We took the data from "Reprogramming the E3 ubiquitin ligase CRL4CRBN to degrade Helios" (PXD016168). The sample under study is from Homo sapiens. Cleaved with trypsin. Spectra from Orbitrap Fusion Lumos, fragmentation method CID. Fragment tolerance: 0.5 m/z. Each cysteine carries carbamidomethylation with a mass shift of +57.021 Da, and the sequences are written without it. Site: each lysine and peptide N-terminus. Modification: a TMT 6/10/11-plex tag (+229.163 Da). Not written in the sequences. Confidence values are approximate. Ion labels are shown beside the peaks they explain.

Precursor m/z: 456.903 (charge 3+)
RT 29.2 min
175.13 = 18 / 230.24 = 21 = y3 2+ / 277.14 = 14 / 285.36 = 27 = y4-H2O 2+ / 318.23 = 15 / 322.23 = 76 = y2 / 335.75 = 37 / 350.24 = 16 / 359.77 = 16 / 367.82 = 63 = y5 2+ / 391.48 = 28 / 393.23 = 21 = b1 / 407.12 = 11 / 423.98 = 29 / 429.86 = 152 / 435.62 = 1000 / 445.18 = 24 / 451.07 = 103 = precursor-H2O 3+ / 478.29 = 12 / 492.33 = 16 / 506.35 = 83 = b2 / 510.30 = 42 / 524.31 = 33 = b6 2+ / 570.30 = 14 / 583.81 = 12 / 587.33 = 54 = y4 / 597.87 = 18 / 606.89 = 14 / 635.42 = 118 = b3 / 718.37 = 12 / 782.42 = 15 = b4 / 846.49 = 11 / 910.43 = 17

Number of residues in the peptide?
8 residues in total.

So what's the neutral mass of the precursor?
That works out to 1367.687 Da: (m/z − 1.00728) × 3.

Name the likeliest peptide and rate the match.
YIEM[Oxidation]QHFR
Confidence: confident
Also possible: none found

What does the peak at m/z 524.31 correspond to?
At m/z 524.31 the ion is b6 2+, which denotes the first 6 residues (YIEMQH), charge 2+.

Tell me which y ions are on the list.
y2, y3, y4 and y5.